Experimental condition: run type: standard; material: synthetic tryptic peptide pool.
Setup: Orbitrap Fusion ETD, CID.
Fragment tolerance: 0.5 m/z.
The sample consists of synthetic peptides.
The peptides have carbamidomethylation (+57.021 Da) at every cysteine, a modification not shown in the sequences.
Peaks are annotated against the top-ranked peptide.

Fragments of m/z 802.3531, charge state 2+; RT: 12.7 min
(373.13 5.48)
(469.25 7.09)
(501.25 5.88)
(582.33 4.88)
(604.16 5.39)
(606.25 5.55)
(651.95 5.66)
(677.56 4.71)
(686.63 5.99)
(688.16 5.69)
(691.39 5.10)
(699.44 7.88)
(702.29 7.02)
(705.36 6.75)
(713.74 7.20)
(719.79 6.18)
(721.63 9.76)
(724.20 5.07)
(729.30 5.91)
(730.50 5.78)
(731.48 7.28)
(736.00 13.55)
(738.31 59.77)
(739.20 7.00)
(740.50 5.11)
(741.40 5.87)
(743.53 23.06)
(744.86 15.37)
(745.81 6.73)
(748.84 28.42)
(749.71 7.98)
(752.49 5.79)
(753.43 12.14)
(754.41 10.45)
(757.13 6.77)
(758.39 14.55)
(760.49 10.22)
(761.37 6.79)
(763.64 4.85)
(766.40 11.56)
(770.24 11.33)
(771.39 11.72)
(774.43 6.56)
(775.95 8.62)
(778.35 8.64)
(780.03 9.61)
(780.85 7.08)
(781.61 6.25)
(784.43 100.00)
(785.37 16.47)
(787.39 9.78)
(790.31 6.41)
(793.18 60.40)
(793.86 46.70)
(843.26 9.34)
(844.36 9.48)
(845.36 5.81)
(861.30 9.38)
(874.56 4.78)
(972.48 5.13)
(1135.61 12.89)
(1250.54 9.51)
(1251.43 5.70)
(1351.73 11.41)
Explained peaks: {"743.53": "y7", "972.48": "y9 +QT", "1135.61": "y10 +Y", "1250.54": "y11 +D", "1351.73": "y12 +T", "744.86": "y13++ +H", "469.25": "b4", "760.49": "b6 +YQ", "861.30": "b7 +T", "501.25": "y5-NH3", "736.00": "y13-H2O++", "843.26": "b7-H2O", "604.16": "a5", "844.36": "y8 or b7-NH3", "793.18": "precursor-H2O++", "1251.43": "y11 isotope"}
Putative IDs:
1. DHTDYQTPQGENAK (very strong, 99%)
Modifications: none; Elemental formula: C66H98N20O27; Intensity explained: 27%; Backbone bonds with an ion: 7 of 13; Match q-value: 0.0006; Termini: one end was not made by the enzyme; Stretches of unproven order: P8-K14